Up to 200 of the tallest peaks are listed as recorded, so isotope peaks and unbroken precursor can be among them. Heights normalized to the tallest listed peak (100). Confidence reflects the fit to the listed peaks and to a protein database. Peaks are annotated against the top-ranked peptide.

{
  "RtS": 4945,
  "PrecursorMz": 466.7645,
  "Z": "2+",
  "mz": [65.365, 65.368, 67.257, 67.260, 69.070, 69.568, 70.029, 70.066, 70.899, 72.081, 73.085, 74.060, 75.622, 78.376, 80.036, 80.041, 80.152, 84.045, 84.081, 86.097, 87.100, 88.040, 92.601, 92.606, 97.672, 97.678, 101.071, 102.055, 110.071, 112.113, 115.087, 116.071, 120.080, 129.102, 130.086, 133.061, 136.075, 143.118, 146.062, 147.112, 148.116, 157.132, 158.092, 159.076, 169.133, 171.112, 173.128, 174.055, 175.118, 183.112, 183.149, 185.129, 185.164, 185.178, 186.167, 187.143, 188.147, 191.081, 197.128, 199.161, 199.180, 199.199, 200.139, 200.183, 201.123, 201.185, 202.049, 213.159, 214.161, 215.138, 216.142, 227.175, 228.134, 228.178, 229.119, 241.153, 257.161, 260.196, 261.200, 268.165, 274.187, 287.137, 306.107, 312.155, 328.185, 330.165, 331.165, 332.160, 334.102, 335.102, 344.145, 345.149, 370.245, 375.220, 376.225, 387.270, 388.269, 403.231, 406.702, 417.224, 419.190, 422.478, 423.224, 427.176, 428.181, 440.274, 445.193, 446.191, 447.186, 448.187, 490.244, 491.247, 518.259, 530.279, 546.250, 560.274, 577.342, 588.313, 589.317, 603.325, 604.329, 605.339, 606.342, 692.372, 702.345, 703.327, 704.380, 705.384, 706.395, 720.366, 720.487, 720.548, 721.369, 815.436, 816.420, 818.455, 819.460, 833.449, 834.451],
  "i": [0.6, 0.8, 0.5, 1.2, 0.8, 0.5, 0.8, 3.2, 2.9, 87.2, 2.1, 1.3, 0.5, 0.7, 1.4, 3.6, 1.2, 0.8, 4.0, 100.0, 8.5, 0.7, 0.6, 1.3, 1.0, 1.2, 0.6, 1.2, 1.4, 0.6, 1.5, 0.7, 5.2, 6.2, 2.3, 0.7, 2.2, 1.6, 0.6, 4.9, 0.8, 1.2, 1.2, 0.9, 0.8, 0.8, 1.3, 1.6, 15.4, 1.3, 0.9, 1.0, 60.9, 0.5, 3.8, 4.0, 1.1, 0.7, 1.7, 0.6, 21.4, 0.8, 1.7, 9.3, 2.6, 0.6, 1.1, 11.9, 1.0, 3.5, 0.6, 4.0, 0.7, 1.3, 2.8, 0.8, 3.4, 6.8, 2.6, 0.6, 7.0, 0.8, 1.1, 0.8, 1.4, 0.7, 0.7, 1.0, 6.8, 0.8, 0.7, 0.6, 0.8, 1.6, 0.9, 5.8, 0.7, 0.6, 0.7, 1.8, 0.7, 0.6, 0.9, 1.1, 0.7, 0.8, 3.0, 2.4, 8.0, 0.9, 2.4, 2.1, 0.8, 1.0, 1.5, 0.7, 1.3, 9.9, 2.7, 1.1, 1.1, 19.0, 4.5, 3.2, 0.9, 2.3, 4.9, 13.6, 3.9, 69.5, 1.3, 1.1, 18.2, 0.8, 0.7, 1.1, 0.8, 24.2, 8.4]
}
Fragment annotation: 72.081 -> V immonium, 73.085 -> V immonium 13C, 86.097 -> L/I immonium, 87.100 -> L/I immonium 13C, 88.040 -> D immonium, 158.092 -> y1-NH3, 175.118 -> y1, 185.164 -> a2, 186.167 -> a2 13C, 201.123 -> internal LD-CO, 213.159 -> b2, 214.161 -> b2 13C, 229.119 -> internal LD, 257.161 -> y2-NH3, 274.187 -> y2, 306.107 -> internal DW[Dioxidation]-CO, 328.185 -> b3, 332.160 -> internal W[Dioxidation]I, 334.102 -> internal DW[Dioxidation], 335.102 -> internal DW[Dioxidation] 13C, 370.245 -> y3-NH3, 387.270 -> y3, 417.224 -> y6²⁺, 447.186 -> internal LDW[Dioxidation], 448.187 -> internal LDW[Dioxidation] 13C, 518.259 -> a4, 546.250 -> b4, 560.274 -> internal LDW[Dioxidation]I, 588.313 -> y4-NH3, 589.317 -> y4-NH3 13C, 605.339 -> y4, 606.342 -> y4 13C, 720.366 -> y5, 721.369 -> y5 13C, 815.436 -> y6-H2O, 816.420 -> y6-NH3, 833.449 -> y6, 834.451 -> y6 13C
Peptide call: VLDW[Dioxidation]IVR (90%)
Modifications: dioxidation on W4; Calculated mass: 931.5127 Da; Cleavages seen: 6 of 6; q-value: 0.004; Neutral mass: 931.514 Da; Order not fixed by the main ion series: none

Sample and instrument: Proteins were subjected to digestion with trypsin. Instrument: Q Exactive Plus; fragmentation: HCD.